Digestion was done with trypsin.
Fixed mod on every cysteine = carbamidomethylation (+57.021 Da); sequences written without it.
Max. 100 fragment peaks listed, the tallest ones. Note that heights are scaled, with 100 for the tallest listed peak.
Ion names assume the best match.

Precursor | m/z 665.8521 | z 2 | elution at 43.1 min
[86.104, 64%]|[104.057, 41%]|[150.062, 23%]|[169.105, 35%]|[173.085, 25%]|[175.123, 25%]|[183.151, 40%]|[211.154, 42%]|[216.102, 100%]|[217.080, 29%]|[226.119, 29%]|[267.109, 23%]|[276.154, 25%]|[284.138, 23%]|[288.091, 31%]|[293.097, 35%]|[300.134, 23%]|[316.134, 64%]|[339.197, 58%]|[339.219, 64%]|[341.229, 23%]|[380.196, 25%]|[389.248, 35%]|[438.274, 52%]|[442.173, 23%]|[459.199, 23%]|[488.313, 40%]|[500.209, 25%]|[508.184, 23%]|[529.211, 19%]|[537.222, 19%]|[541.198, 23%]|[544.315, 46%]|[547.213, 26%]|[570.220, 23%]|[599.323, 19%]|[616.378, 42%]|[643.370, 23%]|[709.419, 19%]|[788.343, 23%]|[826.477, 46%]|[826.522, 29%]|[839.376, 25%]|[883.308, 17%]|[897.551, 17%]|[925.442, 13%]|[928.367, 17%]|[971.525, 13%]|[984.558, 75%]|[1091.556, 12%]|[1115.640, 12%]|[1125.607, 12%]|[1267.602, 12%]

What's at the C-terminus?
K (lysine).

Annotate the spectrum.
276.154 is y2, 389.248 is y3, 488.313 is y4, 616.378 is y5, 826.522 is y7, 897.551 is y8, 1115.640 is y10, 216.102 is b3, 925.442 is b10-NH3, 341.229 is internal IQV, 438.274 is internal PIQV, 104.057 is immonium M

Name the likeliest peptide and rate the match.
SGAMSAPIQVLEK
Probability: 99%

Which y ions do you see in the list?
y2, y3, y4, y5, y7, y8 and y10.

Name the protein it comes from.
Protein translocase subunit SecD (secD, O26074, Helicobacter pylori), residues 328 to 340.

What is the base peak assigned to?
m/z 216.102, ion b3, the first 3 residues (SGA), charge 1+.